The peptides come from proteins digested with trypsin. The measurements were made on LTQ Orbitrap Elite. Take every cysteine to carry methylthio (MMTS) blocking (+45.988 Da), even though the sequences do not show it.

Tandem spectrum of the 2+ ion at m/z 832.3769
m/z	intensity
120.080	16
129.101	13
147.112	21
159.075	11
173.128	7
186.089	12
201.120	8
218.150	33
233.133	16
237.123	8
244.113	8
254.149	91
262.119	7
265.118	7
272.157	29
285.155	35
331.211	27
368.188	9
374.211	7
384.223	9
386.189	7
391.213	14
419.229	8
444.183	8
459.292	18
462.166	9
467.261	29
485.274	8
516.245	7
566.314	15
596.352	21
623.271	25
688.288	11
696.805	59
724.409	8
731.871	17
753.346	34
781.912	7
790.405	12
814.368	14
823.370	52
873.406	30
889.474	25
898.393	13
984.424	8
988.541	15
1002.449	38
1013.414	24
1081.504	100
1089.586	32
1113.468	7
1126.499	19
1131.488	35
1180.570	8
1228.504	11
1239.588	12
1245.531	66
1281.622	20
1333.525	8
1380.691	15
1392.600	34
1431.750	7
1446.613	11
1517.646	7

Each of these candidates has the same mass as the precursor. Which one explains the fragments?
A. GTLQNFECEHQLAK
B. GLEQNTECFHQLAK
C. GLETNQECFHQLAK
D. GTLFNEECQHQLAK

D; GTLFNEECQHQLAK.

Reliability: 90%
Fragment matches:
Imm-F 120.080
y1-H2O+ 129.101
y1+ 147.112
b2+ 159.075
y2+ 218.150
b3-H2O+ 254.149
int FN 262.119
b3+ 272.157
b4+ 419.229
y4+ 459.292
b5-NH3+ 516.245
y5+ 596.352
y10++ 623.271
y11-NH3++ 688.288
y11++ 696.805
y6+ 724.409
y12++ 753.346
precursor-H2O++ 823.370
y7+ 873.406
y8+ 1002.449
y9+ 1131.488
y10-NH3+ 1228.504
y10+ 1245.531
b11+ 1333.525
y11+ 1392.600
b12+ 1446.613
b13+ 1517.646